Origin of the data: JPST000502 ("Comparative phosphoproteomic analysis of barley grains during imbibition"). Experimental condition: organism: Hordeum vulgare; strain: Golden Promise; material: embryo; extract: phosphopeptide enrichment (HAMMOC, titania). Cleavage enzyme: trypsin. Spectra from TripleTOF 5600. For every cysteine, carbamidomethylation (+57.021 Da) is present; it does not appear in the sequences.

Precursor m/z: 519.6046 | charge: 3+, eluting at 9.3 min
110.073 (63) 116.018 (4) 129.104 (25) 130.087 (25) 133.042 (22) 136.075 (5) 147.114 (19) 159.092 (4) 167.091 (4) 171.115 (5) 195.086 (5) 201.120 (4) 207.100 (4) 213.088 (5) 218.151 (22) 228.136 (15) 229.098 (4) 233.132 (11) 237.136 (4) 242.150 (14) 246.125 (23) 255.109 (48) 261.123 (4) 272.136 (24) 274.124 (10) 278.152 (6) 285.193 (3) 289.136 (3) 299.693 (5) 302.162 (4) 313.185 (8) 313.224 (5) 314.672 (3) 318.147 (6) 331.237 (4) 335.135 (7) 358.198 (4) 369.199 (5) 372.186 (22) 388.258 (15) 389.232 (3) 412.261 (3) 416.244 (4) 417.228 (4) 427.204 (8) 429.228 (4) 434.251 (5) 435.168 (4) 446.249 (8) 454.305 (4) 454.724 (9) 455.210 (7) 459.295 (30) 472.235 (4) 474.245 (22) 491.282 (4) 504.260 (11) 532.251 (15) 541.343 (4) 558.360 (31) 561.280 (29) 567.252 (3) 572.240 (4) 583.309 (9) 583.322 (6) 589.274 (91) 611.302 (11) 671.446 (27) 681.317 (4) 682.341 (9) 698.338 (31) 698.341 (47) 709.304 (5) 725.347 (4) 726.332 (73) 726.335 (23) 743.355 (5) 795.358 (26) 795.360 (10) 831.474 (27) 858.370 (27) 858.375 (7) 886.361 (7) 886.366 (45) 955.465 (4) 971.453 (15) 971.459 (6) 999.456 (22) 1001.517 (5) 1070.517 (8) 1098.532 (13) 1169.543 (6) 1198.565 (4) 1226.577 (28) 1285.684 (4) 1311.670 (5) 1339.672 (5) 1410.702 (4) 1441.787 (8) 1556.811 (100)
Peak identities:
147.114,y(1) +K
218.151,y(2) +A
331.237,y(3) +L
388.258,y(4) +G
459.295,y(5) +A
558.360,y(6) +V
671.446,y(7) +L
831.474,y(8) +C
416.244,y(8)^2+
1285.684,y(12)
429.228,y(12)^3+
1441.787,y(13) +R
272.136,b(2) +DR
532.251,b(4) +PY
589.274,b(5) +G
726.332,b(6) +H
886.361,b(7) +C
999.456,b(8) +L
1098.532,b(9) +V
1169.543,b(10) +A
1226.577,b(11) +G
1339.672,b(12) +L
1410.702,b(13) +A
129.104,y(1)-H2O
130.087,y(1)-NH3
201.120,y(2)-NH3
313.224,y(3)-H2O
541.343,y(6)-NH3
255.109,b(2)-NH3
572.240,b(5)-NH3
709.304,b(6)-NH3
435.168,b(7)-NH3^2+
504.260,a(4)
561.280,a(5)
698.341,a(6)
858.370,a(7)
971.459,a(8)
1311.670,a(12)
1556.811,precursor
171.115,internal VA
228.136,internal VAG
233.132,internal PY-CO
242.150,internal AGL
261.123,internal PY
274.124,internal CL
318.147,internal PYG
417.228,internal RPY
455.210,internal PYGH
474.245,internal RPYG
110.073,immonium H
133.042,immonium C(cam)
136.075,immonium Y
Plausible peptides:
1. DRPYGHCLVAGLAK: 99%
Mods: only the fixed ones | Formula: C68H109N21O19S | Calculated mass: 1555.7929 Da | Mass error: -0.6 ppm | Backbone bonds with an ion: 12 of 13 | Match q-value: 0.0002 | Order not fixed by the main ion series: P3-Y4